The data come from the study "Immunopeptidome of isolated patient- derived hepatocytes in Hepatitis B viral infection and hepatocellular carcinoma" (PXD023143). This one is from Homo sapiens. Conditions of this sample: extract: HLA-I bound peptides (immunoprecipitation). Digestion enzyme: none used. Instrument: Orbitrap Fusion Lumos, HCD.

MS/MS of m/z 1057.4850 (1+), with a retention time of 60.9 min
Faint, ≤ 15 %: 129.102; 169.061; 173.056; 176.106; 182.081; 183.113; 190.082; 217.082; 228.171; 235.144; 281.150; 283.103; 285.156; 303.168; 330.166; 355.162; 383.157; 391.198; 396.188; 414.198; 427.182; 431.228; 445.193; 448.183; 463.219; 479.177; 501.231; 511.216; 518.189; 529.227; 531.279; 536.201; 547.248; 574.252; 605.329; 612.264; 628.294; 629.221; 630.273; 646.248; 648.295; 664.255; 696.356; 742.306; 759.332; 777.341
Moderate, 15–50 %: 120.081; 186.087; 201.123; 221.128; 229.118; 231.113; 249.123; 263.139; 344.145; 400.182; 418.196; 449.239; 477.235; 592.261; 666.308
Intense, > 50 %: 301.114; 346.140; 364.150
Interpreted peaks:
120.081: imm(F)
182.081: y1
221.128: a2
249.123: b2
263.139: y2-H2O
281.150: y2
285.156: GQV internal
301.114: DGQ internal
330.166: TDI internal
344.145: DID internal
364.150: b3
391.198: y3-H2O
400.182: DGQV internal
414.198: IDGQ internal
445.193: TDID internal
449.239: a4
477.235: b4
574.252: b5-H2O
592.261: b5
759.332: b7-H2O
777.341: b7
Putative IDs: {"FTDIDGQVY": "99%"}
Mods: none; Formula: C48H68N10O17; Mass error: +1.3 ppm; Matched intensity: 53%; Cleavages seen: 6 of 8; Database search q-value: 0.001; Protein match: WD repeat-containing protein 11 (WDR11, Q9BZH6); Residues: 681-689; Taxon: Homo sapiens; Order not shown by the fragments: F1-T2, G6-Q7